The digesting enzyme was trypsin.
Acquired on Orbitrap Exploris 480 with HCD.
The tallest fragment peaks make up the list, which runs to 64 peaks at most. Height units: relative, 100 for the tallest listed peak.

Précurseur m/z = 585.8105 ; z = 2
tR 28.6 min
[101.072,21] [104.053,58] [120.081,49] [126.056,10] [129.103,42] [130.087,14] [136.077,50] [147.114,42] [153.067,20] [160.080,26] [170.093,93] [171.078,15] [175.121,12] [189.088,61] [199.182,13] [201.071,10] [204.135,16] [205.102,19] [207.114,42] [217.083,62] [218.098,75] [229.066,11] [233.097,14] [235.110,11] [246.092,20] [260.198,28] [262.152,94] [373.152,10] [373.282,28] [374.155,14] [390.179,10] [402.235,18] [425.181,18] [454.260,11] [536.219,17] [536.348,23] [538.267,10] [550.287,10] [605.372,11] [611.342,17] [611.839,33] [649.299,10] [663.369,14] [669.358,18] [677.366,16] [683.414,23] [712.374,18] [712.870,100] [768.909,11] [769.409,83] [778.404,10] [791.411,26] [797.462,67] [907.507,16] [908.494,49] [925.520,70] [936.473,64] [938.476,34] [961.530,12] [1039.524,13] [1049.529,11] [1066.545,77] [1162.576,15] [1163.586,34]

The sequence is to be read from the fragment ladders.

Precursor record: m/z 585.8105 | charge 2+ | neutral mass 1169.606 Da.

y series, reading in from the C-terminus, initial value water plus a proton (19.018):
y1 147.114: +128.096 = K
y2 260.198: +113.084 = L/I
y3 373.282: +113.084 = L/I
y4 536.348: +163.066 = Y
y5 683.414: +147.066 = F
y6 797.462: +114.048 = N
y7 925.520: +128.058 = Q
Spacing between the final y ion and MH+: 245.09 = a gap consistent with M + N

The b ions, taken from the N-terminus, build up from a proton (1.007):
b2 246.092: +245.085 = a gap consistent with M + N
b3 374.155: +128.063 = Q

These singly charged ions give only part of the sequence: [gap 245.085]QNFYLLK. Read L as L or I.

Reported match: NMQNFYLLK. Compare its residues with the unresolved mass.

The gap of 245.085 is NM, calculated 245.083.
Total: 1169.590 Da calculated, 1169.606 Da from the precursor.

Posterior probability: 90%
Fragment matches: 147.11 y1+ | 260.20 y2+ | 373.28 y3+ | 536.35 y4+ | 683.41 y5+ | 797.46 y6+ | 925.52 y7+ | 246.09 b2+ | 374.16 b3+ | 129.10 y1-H2O+ | 130.09 y1-NH3+ | 908.49 y7-NH3+ | 1039.52 y8-NH3+ | 229.07 b2-NH3+ | 218.10 a2+ | 390.18 int. QNF | 538.27 int. NFYL | 101.07 immonium Q | 104.05 immonium M | 120.08 immonium F | 136.08 immonium Y